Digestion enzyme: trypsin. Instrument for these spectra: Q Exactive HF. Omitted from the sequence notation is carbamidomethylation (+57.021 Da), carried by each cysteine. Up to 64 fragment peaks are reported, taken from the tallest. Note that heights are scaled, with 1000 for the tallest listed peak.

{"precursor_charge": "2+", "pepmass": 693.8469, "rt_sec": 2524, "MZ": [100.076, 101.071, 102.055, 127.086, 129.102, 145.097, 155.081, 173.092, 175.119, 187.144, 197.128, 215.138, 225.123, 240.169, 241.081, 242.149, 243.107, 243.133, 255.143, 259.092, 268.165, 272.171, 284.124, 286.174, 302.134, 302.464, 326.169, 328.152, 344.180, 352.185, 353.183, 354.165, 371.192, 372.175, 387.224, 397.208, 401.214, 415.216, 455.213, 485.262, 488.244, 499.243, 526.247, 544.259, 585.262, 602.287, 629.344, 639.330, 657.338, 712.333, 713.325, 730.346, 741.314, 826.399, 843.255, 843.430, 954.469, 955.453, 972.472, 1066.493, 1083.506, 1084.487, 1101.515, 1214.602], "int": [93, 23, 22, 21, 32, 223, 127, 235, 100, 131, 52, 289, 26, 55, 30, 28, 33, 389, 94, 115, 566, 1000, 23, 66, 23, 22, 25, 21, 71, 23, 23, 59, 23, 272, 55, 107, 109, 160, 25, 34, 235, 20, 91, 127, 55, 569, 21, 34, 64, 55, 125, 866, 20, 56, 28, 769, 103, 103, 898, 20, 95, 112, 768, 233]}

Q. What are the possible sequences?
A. ATLEELQNSEPR
Match probability: 99%

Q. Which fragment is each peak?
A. {"272.171": "y2", "972.472": "y8", "730.346": "y6", "843.430": "y7", "1101.515": "y9", "602.287": "y5", "268.165": "b3-H2O", "243.133": "internal-LE", "215.138": "internal-TL", "372.175": "internal-LEE", "488.244": "y4", "173.092": "b2", "1214.602": "y10", "145.097": "a2", "415.216": "b4", "187.144": "internal-TL-CO", "544.259": "b5", "155.081": "b2-H2O", "713.325": "y6-NH3", "259.092": "internal-EE", "1084.487": "y9-NH3", "401.214": "y3", "397.208": "b4-H2O", "954.469": "y8-H2O", "955.453": "y8-NH3", "175.119": "y1", "1083.506": "y9-H2O", "255.143": "y2-NH3", "526.247": "b5-H2O", "344.180": "internal-TLE", "286.174": "b3", "657.338": "b6", "354.165": "internal-LEE-H2O", "826.399": "y7-NH3", "585.262": "y5-NH3", "387.224": "a4", "712.333": "y6-H2O", "197.128": "internal-TL-H2O", "639.330": "b6-H2O", "485.262": "internal-LEEL", "243.107": "internal-QN", "241.081": "internal-EE-H2O", "242.149": "internal-LQ", "225.123": "internal-LE-H2O", "326.169": "internal-TLE-H2O", "353.183": "internal-ELQ-H2O", "101.071": "imm. Q", "371.192": "internal-ELQ", "102.055": "imm. E", "629.344": "a6"}

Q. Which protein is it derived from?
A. NADH-ubiquinone oxidoreductase 75 kDa subunit, mitochondrial (A0A7M7R297), residues 542 to 553; the same sequence is also encoded elsewhere (other genes: 3).

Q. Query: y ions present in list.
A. y1, y2, y3, y4, y5, y6, y7, y8, y9 and y10.

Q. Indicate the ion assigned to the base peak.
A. The ion y2 accounts for m/z 272.171: the last 2 residues (PR), charge 1+.

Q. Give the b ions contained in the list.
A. b2, b3, b4, b5 and b6.